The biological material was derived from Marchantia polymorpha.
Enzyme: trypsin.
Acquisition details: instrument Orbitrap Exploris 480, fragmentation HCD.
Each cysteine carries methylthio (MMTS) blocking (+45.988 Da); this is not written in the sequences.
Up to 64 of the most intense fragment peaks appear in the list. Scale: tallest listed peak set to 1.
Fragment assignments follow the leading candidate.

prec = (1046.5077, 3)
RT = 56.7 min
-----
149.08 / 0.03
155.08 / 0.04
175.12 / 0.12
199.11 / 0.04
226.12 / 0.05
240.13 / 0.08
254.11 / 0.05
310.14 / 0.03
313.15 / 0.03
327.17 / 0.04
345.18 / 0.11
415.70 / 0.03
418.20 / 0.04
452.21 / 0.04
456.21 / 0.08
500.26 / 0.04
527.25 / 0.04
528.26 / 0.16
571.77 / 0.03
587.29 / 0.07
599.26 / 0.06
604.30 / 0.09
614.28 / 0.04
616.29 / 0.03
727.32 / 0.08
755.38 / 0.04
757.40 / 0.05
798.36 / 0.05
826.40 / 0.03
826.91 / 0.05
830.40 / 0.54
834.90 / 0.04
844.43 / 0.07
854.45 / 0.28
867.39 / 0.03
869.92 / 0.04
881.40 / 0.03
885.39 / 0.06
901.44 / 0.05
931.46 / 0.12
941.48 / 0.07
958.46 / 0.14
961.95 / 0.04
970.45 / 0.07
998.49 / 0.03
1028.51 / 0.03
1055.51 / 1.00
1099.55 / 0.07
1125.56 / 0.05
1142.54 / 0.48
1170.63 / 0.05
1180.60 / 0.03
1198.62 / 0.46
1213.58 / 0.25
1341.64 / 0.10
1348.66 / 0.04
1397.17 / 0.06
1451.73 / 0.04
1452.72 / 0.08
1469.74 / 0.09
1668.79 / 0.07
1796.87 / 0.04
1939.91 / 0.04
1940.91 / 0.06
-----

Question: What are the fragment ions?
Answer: {"155.08": "internal PG", "175.12": "y1", "199.11": "internal PT", "226.12": "internal PGA", "240.13": "b3-H2O", "313.15": "internal ASPG", "327.17": "b4-H2O", "345.18": "b4", "415.70": "y7++", "418.20": "y3", "452.21": "internal PGAPE", "456.21": "internal PTEQ", "500.26": "internal PPPAH", "527.25": "internal PTEQA", "528.26": "y10++", "571.77": "y11++", "587.29": "internal PPPAHS", "599.26": "internal PSSPTE", "604.30": "y5", "614.28": "internal PTEQAS", "830.40": "y7", "834.90": "y16++", "844.43": "b9", "901.44": "y8", "931.46": "b10", "958.46": "y9", "970.45": "y19++", "998.49": "b21++", "1028.51": "b11", "1055.51": "y10", "1099.55": "b12", "1142.54": "y11", "1170.63": "a13", "1180.60": "b13-H2O", "1198.62": "b13", "1213.58": "y12", "1341.64": "y13", "1348.66": "y27++", "1397.17": "y28++", "1451.73": "b16-H2O", "1469.74": "b16", "1668.79": "y16", "1796.87": "b19", "1939.91": "y19", "1940.91": "y19 iso1"}

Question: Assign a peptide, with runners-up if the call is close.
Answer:
* ASVSPPPAHSPAVPSSPTEQASPGAPESVQDR [almost certain, 99%]

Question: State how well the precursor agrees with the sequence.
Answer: A theoretical m/z of 1046.5093 puts the error at -1.5 ppm.

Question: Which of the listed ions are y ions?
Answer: y1, y3, y5, y7, y8, y9, y10, y11, y12, y13, y16, y19, y27 and y28.

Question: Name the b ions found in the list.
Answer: b4, b9, b10, b11, b12, b13, b16, b19 and b21.

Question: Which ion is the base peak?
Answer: m/z 1055.51 is assigned as y10, that is, the last 10 residues (PGAPESVQDR), charge 1+.